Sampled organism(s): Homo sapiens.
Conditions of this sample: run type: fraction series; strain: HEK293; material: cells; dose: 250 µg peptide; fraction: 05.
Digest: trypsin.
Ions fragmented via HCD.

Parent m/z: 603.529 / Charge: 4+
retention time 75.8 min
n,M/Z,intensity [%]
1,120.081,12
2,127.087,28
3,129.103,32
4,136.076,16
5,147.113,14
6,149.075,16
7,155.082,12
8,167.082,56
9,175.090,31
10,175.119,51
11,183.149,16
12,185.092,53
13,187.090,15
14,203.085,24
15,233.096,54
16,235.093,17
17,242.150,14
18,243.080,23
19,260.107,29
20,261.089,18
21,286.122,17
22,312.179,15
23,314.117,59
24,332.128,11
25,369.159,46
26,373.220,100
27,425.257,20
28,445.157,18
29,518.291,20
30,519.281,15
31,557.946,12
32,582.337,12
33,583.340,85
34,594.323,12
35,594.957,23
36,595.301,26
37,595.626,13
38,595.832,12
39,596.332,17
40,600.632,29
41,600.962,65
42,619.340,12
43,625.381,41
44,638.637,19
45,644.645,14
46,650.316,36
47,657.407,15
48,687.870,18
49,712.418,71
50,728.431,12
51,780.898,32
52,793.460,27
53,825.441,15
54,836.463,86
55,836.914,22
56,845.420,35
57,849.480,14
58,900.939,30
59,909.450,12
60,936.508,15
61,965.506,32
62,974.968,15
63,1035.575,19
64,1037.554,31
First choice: EMAMMQEGEHTVTSHSSIIHR [secure, 99%]
Molecular formula: C98H159N31O34S3
Share of listed intensity explained: 38%
Source protein: Serine/threonine-protein kinase TAO2 (TAOK2, Q9UL54)
Position in protein: 398-418
Organism: Homo sapiens
Precursor neutral mass: 2410.087 Da
Annotated peaks: 712.418 -> y6, 314.117 -> b3-H2O, 233.096 -> a2, 175.119 -> y1, 625.381 -> y5, 650.316 -> y17+++, 845.420 -> y15++, 780.898 -> y14++, 1037.554 -> y9, 900.939 -> y16-NH3++, 243.080 -> b2-H2O, 836.914 -> y15-NH3++, 425.257 -> y3, 687.870 -> y12++, 261.089 -> b2, 445.157 -> b4-H2O, 519.281 -> y9++, 936.508 -> y8, 974.968 -> y17++, 312.179 -> y2, 849.480 -> y7, 619.340 -> y11++, 909.450 -> y16++, 332.128 -> b3